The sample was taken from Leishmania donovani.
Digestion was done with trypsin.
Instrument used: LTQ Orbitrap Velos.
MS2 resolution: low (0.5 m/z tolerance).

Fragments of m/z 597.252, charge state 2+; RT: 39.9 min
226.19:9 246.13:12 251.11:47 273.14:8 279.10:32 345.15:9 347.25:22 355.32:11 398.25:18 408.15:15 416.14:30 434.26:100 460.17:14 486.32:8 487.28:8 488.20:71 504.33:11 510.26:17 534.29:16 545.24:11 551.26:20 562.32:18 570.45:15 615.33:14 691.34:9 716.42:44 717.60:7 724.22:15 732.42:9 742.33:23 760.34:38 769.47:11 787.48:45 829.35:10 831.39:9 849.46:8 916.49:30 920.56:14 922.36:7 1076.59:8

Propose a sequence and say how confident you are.
EGSC(+57.02)YYSTAR - very strong, 99%

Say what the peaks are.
{"246.13": "y2 or a3", "347.25": "y3", "416.14": "b4-H2O", "434.26": "y4 or b4", "504.33": "y8 2+", "742.33": "b6-H2O or y6-H2O", "760.34": "y6 or b6", "829.35": "b7-H2O", "920.56": "y7"}

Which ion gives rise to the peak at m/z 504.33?
Ion y8 2+ is the peak at m/z 504.33: the last 8 residues (SCYYSTAR), charge 2+.

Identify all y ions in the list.
y3, y7 and y8.

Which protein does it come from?
methylcrotonoyl-CoA carboxylase (CGC20_30855, A0A504Y6H0), residues 617 to 626 (shared; other genes: 1).

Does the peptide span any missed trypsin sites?
None were missed.